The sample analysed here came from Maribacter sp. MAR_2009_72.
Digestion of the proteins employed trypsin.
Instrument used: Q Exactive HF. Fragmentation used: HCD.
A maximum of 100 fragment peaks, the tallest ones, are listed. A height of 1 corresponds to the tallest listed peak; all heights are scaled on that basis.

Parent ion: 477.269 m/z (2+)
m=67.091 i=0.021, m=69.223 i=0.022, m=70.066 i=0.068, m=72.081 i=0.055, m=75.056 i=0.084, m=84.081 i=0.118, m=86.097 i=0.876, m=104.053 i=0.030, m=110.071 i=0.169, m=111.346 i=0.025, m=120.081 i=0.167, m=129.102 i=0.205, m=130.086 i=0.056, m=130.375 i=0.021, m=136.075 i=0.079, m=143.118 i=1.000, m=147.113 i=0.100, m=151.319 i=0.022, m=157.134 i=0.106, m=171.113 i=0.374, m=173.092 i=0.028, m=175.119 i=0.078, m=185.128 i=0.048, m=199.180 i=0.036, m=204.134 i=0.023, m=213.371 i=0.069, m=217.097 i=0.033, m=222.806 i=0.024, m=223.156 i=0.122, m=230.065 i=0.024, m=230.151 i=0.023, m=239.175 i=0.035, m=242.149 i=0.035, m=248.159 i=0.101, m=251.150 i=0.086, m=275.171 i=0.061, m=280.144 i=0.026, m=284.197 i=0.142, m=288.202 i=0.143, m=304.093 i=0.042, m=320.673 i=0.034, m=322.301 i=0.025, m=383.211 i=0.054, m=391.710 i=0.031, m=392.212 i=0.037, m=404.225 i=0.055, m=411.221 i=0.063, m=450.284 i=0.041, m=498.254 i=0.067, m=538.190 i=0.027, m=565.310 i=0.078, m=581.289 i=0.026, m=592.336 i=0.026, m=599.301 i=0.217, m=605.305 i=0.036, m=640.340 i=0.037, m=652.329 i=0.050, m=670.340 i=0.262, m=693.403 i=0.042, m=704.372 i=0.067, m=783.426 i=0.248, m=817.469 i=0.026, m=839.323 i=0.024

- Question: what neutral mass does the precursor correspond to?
  That works out to 952.523 Da: (m/z − 1.00728) × 2.

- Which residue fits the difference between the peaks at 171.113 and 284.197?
  The gap is 113.084, which matches leucine or isoleucine (L/I), residue mass 113.084.

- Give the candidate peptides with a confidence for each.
  GILATSYTK, probability 0.99

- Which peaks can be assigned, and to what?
  84.08 is Imm-K-NH3, 86.10 is Imm-L/I, 129.10 is y1-H2O, 130.09 is y1-NH3, 136.08 is Imm-Y, 143.12 is a2, 147.11 is y1, 157.13 is internal LA-CO, 171.11 is b2, 173.09 is internal AT, 185.13 is internal LA, 230.15 is y2-H2O, 248.16 is y2, 284.20 is b3, 383.21 is y7-H2O++, 392.21 is y7++, 411.22 is y3, 498.25 is y4, 581.29 is y5-H2O, 599.30 is y5, 652.33 is y6-H2O, 670.34 is y6, 783.43 is y7